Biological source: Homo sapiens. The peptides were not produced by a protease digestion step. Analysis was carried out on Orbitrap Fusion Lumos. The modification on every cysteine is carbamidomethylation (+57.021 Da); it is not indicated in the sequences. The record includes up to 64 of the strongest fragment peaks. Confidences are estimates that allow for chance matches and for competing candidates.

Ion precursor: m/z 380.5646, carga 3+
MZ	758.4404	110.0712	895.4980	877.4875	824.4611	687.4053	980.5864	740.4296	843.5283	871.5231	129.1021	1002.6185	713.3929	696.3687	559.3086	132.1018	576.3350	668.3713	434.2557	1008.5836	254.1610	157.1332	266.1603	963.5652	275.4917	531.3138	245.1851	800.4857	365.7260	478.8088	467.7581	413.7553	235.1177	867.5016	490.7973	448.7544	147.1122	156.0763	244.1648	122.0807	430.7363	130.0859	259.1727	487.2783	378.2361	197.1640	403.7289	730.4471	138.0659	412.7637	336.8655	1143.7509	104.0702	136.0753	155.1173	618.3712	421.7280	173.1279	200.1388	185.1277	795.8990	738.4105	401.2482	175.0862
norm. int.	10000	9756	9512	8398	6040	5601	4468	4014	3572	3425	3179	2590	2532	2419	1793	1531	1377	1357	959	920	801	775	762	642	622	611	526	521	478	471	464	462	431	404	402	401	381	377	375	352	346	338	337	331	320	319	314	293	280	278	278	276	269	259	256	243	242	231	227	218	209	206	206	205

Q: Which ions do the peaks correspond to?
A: y1 = 132.1018, y2 = 245.1851, y9 = 1002.6185, b2 = 235.1177, b5 = 559.3086, b6 = 696.3687, b7 = 824.4611, b8 = 895.4980, b9 = 1008.5836, b7-H2O^2 = 403.7289, b8-H2O = 877.4875, a5 = 531.3138, a6 = 668.3713, a8 = 867.5016, a9 = 980.5864, internal-AI-CO = 157.1332, internal-AI = 185.1277, internal-KA = 200.1388, internal-PR = 254.1610, internal-HK = 266.1603, internal-PAHKAI = 618.3712, internal-PRPAHK = 687.4053, imm H = 110.0712

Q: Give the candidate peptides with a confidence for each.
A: HPRPAHKAIL
Chance of being right: 99%
Alternative assignments: -

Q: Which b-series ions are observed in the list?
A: b2, b5, b6, b7, b8 and b9.